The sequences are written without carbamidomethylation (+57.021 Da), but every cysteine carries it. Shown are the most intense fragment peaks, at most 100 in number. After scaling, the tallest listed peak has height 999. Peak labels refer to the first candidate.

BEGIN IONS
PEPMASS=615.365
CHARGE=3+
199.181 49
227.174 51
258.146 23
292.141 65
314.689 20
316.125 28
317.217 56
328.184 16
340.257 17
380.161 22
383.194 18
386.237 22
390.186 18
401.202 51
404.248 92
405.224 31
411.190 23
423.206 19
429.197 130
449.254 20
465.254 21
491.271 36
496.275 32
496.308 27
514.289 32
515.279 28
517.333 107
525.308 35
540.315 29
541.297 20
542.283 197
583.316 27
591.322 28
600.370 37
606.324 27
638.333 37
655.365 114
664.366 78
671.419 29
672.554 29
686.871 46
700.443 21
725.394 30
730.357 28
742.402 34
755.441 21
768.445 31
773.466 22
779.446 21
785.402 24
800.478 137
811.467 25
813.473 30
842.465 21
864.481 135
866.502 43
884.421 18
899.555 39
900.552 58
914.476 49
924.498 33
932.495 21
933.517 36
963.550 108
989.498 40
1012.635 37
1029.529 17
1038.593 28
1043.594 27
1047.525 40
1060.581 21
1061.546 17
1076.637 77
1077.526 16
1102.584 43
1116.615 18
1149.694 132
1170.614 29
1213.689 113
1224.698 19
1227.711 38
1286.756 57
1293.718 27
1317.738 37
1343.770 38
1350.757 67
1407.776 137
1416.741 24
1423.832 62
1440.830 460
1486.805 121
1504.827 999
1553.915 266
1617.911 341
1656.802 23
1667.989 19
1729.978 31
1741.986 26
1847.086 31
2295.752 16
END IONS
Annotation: 199.181: a2, 227.174: b2, 258.146: int(LSG), 292.141: int(PGH), 317.217: y3, 340.257: b3, 386.237: y4-H2O, 404.248: y4, 405.224: int(LPGH), 429.197: int(PGHH), 517.333: y5, 542.283: int(PGHHL), 600.370: y6-CH4SO, 655.365: b12-H2O++, 664.366: y6, 768.445: b7, 800.478: y8-CH4SO, 864.481: y8, 899.555: y9-CH4SO, 963.550: y9, 1012.635: y10-CH4SO, 1076.637: y10, 1149.694: y11-CH4SO, 1213.689: y11, 1286.756: y12-CH4SO, 1343.770: y13-CH4SO, 1350.757: y12, 1407.776: y13, 1440.830: b13, 1486.805: y14-H2O, 1504.827: y14, 1553.915: y15-CH4SO, 1617.911: y15
Candidates, best first: {"LLLPGHHLVTVM[+15.9949]LSGIK": 0.99}
Mods: oxidation on M12
Elemental formula: C85H146N22O21S
Theoretical neutral mass: 1843.0754 Da
Share of listed intensity explained: 70%
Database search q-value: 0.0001
Termini: one end was not made by the enzyme
Order not shown by the fragments: T10-V11, G15-K17

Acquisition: Sample from Mus musculus. Recorded for this sample: treatment: proximity-dependent biotinylation of Lima1 interactors; extract: anti-biotin antibody enrichment of biotinylated peptides. The digest was prepared with trypsin. Acquisition instrument: timsTOF Pro. Fragment m/z values are singly charged equivalents where a charge could be assigned, and as recorded otherwise.